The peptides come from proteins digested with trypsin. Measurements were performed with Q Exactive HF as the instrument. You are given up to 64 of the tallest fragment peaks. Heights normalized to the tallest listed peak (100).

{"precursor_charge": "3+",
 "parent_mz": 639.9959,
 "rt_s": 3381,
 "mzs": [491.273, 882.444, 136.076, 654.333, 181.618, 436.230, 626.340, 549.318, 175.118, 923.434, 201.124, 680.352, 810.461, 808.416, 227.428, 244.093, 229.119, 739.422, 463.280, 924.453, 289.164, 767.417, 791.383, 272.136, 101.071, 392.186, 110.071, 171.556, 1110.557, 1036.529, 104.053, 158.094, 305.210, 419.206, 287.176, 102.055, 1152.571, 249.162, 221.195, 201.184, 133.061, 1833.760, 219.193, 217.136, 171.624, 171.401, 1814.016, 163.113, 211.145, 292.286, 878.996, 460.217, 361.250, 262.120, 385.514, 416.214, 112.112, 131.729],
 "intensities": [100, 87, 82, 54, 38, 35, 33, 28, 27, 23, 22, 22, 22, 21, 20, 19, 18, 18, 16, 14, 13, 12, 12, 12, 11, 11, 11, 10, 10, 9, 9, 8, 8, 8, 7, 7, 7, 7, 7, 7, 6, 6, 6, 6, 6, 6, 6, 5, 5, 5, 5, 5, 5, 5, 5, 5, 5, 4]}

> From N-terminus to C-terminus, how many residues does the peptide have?
12 residues.

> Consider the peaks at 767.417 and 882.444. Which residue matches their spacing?
The peaks are 115.027 apart, matching aspartate (D) with residue mass 115.027.

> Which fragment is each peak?
- y1 +R, 175.118
- y2 +N, 289.164
- y3 +F, 436.230
- y4 +I, 549.318
- y5 +M, 680.352
- y6 +Q, 808.416
- y7 +D, 923.434
- y8 +I, 1036.529
- b1 +[iTRAQ8plex]-E[Carbamidomethyl], 491.273
- b2 +Y, 654.333
- b3 +L, 767.417
- b4 +D, 882.444
- b6 +ID, 1110.557
- y1-NH3, 158.094
- y2-NH3, 272.136
- y3-NH3, 419.206
- y6-NH3, 791.383
- a1, 463.280
- a2, 626.340
- a3, 739.422
- internal LD-CO, 201.124
- internal LD, 229.119
- internal DQ, 244.093
- internal FN, 262.120
- imm(Q), 101.071
- imm(M), 104.053
- imm(Y), 136.076
- intact tag, 305.210

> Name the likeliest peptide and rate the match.
[iTRAQ8plex]-E[Carbamidomethyl]YLDIDQMIFNR
Posterior probability: 90%
Runners-up: n/a